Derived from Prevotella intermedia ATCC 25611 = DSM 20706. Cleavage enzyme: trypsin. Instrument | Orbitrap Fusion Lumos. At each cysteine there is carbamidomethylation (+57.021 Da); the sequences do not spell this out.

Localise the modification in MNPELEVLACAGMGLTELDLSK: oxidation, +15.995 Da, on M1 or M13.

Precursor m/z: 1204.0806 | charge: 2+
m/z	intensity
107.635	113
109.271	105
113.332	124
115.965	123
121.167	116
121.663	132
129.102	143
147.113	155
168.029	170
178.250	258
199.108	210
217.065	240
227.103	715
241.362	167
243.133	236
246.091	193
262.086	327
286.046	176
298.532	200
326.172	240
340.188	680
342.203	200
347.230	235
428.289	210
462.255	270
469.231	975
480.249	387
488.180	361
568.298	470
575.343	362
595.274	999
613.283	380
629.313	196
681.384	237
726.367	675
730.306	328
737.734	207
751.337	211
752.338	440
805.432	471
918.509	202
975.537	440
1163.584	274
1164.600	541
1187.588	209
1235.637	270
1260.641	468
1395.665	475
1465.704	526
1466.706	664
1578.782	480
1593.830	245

The answer is M1, corresponding to M(ox)NPELEVLACAGMGLTELDLSK. Compatible with b4+ at 488.180, y14+ at 1465.704 and y15+ at 1578.782: M1. Not compatible: M13.

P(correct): 99%
Fragment matches: 129.10 = y1-H2O+, 147.11 = y1+, 246.09 = int(GMG), 262.09 = b2+, 340.19 = int(PEL), 342.20 = int(LEV), 347.23 = y3+, 462.26 = y4+, 469.23 = int(PELE), 488.18 = b4+, 568.30 = int(PELEV), 575.34 = y5+, 681.38 = int(PELEVL), 730.31 = b6+, 805.43 = y7+, 918.51 = y8+, 975.54 = y9+, 1163.58 = y11+, 1465.70 = y14+, 1466.71 = y14+ isotope, 1578.78 = y15+